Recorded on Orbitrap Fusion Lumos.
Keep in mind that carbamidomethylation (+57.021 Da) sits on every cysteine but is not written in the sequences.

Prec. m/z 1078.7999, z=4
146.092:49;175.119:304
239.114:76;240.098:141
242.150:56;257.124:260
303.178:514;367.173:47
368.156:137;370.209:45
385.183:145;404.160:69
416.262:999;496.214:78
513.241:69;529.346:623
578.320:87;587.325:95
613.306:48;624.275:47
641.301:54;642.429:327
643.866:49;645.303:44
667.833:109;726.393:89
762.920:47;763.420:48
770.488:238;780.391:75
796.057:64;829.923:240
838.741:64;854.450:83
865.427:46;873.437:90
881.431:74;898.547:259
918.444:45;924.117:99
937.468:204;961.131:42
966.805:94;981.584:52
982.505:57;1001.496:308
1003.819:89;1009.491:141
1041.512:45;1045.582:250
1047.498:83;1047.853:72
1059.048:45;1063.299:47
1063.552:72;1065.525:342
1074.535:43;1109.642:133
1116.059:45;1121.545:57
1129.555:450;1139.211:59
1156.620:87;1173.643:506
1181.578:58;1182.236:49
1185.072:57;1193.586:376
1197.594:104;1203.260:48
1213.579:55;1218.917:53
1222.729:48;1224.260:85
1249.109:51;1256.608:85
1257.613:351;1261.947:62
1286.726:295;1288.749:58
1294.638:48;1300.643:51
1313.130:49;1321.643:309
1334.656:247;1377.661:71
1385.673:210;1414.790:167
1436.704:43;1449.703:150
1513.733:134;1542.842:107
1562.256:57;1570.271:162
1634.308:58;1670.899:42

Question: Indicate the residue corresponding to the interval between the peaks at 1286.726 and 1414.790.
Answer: The gap equals 128.064 and corresponds to glutamine (Q), which has a residue mass of 128.059.

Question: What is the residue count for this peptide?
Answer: Residue count: 35.

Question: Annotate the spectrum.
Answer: 175.119 [y_1]; 242.150 [internal-QL]; 257.124 [internal-QQ]; 303.178 [y_2]; 370.209 [internal-QQL]; 385.183 [internal-QQQ]; 404.160 [internal-QM[Oxidation]Q]; 416.262 [y_3]; 513.241 [internal-QQQQ]; 529.346 [y_4]; 587.325 [y_9²⁺]; 613.306 [b_5]; 642.429 [y_5]; 643.866 [y_10²⁺]; 667.833 [b_11²⁺]; 726.393 [b_6]; 770.488 [y_6]; 780.391 [b_13²⁺]; 796.057 [b_20³⁺]; 829.923 [b_14²⁺]; 838.741 [b_21³⁺]; 854.450 [b_7]; 873.437 [b_15²⁺]; 881.431 [b_22³⁺]; 898.547 [y_7]; 924.117 [b_23³⁺]; 937.468 [b_16²⁺]; 966.805 [b_24³⁺]; 981.584 [y_8-CH4SO]; 982.505 [b_8]; 1001.496 [b_17²⁺]; 1009.491 [b_25³⁺]; 1045.582 [y_8]; 1065.525 [b_18²⁺]; 1074.535 [prec-NH3⁴⁺]; 1109.642 [y_9-CH4SO]; 1129.555 [b_19²⁺]; 1156.620 [y_9-NH3]; 1173.643 [y_9]; 1181.578 [b_29³⁺]; 1185.072 [b_20-NH3²⁺]; 1193.586 [b_20²⁺]; 1197.594 [b_10]; 1222.729 [y_10-CH4SO]; 1224.260 [b_30³⁺]; 1249.109 [b_21-NH3²⁺]; 1257.613 [b_21²⁺]; 1261.947 [b_31³⁺]; 1286.726 [y_10]; 1313.130 [b_22-NH3²⁺]; 1321.643 [b_22²⁺]; 1334.656 [b_11]; 1385.673 [b_23²⁺]; 1414.790 [y_11]; 1449.703 [b_24²⁺]; 1513.733 [b_25²⁺]; 1542.842 [y_12]; 1570.271 [b_26²⁺]; 1634.308 [b_27²⁺]; 1670.899 [y_13]

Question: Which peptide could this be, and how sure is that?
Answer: AREQQLQQSQHPQVSQQQQQQQQQQIQM[Oxidation]QQLLLQR (confidence 99%)

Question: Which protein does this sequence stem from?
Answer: Transcriptional corepressor LEUNIG (LUG, Q9FUY2), residues 86 to 120.

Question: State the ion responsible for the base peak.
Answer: m/z 416.262 represents y_3, namely the last 3 residues (LQR), charge 1+.

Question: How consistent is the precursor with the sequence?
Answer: Calculation gives m/z 1078.7983, hence an error of +1.5 ppm.

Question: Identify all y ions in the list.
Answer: y1, y2, y3, y4, y5, y6, y7, y8, y9, y10, y11, y12 and y13.